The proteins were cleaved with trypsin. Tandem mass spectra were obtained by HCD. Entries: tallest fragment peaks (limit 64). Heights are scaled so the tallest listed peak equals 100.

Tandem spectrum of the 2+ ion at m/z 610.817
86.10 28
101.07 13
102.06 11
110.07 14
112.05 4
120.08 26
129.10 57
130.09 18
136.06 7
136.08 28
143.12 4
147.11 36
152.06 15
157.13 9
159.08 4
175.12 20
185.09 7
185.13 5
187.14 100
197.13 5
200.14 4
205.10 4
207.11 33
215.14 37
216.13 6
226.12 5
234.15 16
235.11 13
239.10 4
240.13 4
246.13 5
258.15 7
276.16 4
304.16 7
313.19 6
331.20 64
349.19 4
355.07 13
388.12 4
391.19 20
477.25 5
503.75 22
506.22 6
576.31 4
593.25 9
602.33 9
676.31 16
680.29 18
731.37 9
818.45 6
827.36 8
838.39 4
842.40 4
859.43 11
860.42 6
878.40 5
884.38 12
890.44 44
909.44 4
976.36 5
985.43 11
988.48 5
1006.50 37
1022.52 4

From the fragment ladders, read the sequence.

Neutral mass 1219.619 Da (precursor m/z 610.817, 2+).

From a start of water plus a proton (19.018), the y ions read from the C-terminal end:
y1 147.11: +128.09 = K
y2 234.15: +87.04 = S
y3 331.20: +97.05 = P
y5 602.33: +271.13 = a gap consistent with D + R
y6 731.37: +129.04 = E
y7 859.43: +128.06 = Q
y8 1006.50: +147.07 = F
Interval from the last y ion to the full peptide (MH+): 214.13 = a gap consistent with L/I + T

b series, N-terminal end first, starting from the mass of a proton (1.007):
b2 215.14: +214.13 = a gap consistent with L/I + T
b ion 890.44: +675.30 = an unresolved gap
How far from the last b ion to MH+ minus water? 312.18 = an unresolved gap

These steps get as far as [214.13]FQE[271.13]PSK, leaving the gaps open.

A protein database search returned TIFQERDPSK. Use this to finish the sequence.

The gap of 214.13 is TI, calculated 214.132.
The gap of 271.13 is RD, calculated 271.128.
The whole peptide comes to 1219.620 Da, against 1219.619 measured.

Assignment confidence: 99%
Fragment annotation: {"immonium L/I": 86.10, "immonium Q": 101.07, "immonium E": 102.06, "immonium F": 120.08, "y1-H2O": 129.10, "y1-NH3": 130.09, "y1": 147.11, "PS internal": 185.09, "a2": 187.14, "b2-H2O": 197.13, "b2": 215.14, "y2-H2O": 216.13, "y2": 234.15, "y3-H2O": 313.19, "y3": 331.20, "y8++": 503.75, "y5": 602.33, "y6": 731.37, "y7-NH3": 842.40, "y7": 859.43, "b7": 890.44, "y8-H2O": 988.48, "y8": 1006.50}